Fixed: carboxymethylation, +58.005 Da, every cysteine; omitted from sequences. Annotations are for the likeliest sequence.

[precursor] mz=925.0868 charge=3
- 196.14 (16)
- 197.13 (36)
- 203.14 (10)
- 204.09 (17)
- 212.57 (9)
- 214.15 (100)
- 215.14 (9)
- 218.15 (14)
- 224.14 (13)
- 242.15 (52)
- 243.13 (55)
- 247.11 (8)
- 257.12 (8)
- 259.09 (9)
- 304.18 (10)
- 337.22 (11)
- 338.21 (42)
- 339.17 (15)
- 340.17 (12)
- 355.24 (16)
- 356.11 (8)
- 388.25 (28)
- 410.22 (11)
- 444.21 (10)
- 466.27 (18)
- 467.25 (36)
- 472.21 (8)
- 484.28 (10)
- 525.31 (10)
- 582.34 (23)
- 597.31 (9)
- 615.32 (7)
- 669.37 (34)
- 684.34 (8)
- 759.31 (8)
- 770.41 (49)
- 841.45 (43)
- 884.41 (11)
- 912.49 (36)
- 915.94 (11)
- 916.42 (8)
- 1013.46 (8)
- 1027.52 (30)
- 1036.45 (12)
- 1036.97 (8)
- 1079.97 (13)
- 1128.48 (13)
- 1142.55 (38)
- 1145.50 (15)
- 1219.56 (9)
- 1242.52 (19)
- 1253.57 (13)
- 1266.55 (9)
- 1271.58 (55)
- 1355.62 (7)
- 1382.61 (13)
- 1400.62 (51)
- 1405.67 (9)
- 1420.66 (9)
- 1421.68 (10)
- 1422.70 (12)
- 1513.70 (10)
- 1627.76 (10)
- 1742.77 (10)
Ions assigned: 214.15 (a2), 215.14 (internal LE-28), 218.15 (y2), 224.14 (b2-18), 242.15 (b2), 243.13 (internal LE), 259.09 (internal EE), 337.22 (b3-18), 338.21 (b3-17), 355.24 (b3), 388.25 (y4), 466.27 (b4-18), 467.25 (b4-17), 472.21 (internal EDNL), 484.28 (b4), 525.31 (y5), 582.34 (y6), 597.31 (b5-18), 615.32 (b5), 669.37 (y7), 684.34 (b6-18), 770.41 (y8), 841.45 (y9), 884.41 (b8-18), 912.49 (y10), 1013.46 (b9-18), 1027.52 (y11), 1036.45 (y20^2+), 1079.97 (y21^2+), 1128.48 (b10-18), 1142.55 (y12), 1145.50 (y22^2+), 1242.52 (b11-18), 1253.57 (y13-18), 1266.55 (y24^2+), 1271.58 (y13), 1355.62 (b12-18), 1382.61 (y14-18), 1400.62 (y14), 1513.70 (y15), 1627.76 (y16), 1742.77 (y17)
Likeliest peptide: QILEMSAEEDNLEEDDAATSGHGLAK [very high, 99%]
Molecular formula: C113H181N31O48S; Theoretical neutral mass: 2772.2396 Da; Precursor mass error: -0.4 ppm; Bonds covered: 20 of 25; Protein: Bassoon presynaptic cytomatrix protein (BSN, F6T4B8); Protein positions: 849-874; Protein's organism: Callithrix jacchus; Observed mass: 2772.239 Da

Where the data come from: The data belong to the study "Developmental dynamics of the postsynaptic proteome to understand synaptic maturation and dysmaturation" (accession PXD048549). The study covers Callithrix jacchus and Mus musculus. The sample: health: normal; time: adult; extract: postsynaptic density fraction. Proteins were subjected to digestion with trypsin. For these measurements the instrument was Q Exactive HF-X and fragmentation was done by HCD.